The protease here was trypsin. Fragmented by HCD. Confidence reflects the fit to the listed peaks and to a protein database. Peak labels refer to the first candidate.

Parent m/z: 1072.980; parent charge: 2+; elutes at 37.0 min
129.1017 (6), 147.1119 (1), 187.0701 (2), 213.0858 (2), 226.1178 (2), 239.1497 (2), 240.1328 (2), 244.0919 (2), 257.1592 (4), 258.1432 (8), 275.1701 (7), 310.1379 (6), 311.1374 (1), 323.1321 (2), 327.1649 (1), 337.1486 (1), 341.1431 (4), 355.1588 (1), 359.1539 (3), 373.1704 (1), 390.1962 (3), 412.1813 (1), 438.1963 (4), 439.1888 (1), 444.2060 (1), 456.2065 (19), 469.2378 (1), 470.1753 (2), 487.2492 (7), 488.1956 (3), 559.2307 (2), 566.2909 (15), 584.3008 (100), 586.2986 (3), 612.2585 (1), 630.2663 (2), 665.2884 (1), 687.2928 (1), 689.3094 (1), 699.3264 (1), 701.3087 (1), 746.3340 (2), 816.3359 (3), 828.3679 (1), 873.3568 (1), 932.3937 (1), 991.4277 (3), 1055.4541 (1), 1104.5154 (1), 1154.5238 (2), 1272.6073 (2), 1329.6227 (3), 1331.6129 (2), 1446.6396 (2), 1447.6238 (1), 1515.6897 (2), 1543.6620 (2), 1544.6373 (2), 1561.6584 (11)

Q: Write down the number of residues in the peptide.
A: The peptide has 20 residues.

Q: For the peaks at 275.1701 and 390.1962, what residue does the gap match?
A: A difference of 115.0261 is observed; it matches aspartate (D), residue mass 115.0269.

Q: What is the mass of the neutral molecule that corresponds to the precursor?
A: First m/z − 1.00728, then × 2: 2143.945 Da.

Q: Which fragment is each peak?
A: y1 +K = 147.1119, y2 +Q = 275.1701, y3 +D = 390.1962, y4 +P = 487.2492, y5 +P = 584.3008, y6 +D = 699.3264, y7 +E = 828.3679, y8 +Y = 991.4277, y9 +L = 1104.5154, y11 +PA = 1272.6073, y12 +G = 1329.6227, y14 +GE = 1515.6897, b3 +N[+0.9840]DK = 359.1539, b4 +E = 488.1956, b5 +A = 559.2307, b6 +A = 630.2663, b7 +G = 687.2928, b8 +E = 816.3359, b9 +G = 873.3568, b12 +PAL = 1154.5238, b14 +YE = 1446.6396, b15 +D = 1561.6584, y1-18 = 129.1017, y2-18 = 257.1592, y2-17 = 258.1432, y3-17 = 373.1704, y4-18 = 469.2378, y5-18 = 566.2909, b3-18 = 341.1431, b6-18 = 612.2585, b15-17 = 1544.6373, int(GE) = 187.0701, int(DP) = 213.0858, int(GPA) = 226.1178, int(DQ) = 244.0919, int(DPP) = 310.1379, int(EGPA) = 355.1588, int(PPDQ) = 438.1963, int(DKEA) = 444.2060, int(PALYED) = 689.3094

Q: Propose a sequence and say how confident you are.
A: N[+0.9840]DKEAAGEGPALYEDPPDQK [99%]